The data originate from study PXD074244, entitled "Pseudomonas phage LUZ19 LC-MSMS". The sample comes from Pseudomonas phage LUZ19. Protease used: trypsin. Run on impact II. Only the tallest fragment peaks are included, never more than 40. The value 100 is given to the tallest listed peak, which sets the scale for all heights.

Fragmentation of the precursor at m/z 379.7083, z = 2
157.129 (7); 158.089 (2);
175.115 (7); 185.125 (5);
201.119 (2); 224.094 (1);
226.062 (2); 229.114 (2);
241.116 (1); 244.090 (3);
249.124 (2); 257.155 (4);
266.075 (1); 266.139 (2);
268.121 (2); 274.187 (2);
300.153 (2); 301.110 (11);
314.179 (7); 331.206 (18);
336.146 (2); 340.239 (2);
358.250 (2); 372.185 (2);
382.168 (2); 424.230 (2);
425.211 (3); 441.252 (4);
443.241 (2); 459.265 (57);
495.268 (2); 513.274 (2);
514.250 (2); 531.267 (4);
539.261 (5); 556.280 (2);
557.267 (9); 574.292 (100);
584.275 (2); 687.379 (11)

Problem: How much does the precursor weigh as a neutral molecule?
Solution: The expression (m/z − 1.00728) × 2 evaluates to 757.402 Da.

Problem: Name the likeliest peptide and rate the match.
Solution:
* ALDQGVR (secure)

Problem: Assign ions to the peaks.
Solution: 158.089 (y1-17); 175.115 (y1); 185.125 (b2); 244.090 (internal DQ); 257.155 (y2-17); 274.187 (y2); 300.153 (b3); 301.110 (internal DQG); 314.179 (y3-17); 331.206 (y3); 441.252 (y4-18); 459.265 (y4); 556.280 (y5-18); 557.267 (y5-17); 574.292 (y5); 687.379 (y6)

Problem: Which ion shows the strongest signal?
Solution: m/z 574.292 is labelled y5, which refers to the last 5 residues (DQGVR), charge 1+.

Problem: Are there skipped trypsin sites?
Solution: Missed sites: 0.

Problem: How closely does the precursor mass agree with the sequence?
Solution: The theoretical value, m/z 379.7114, yields a relative error of -8.2 ppm.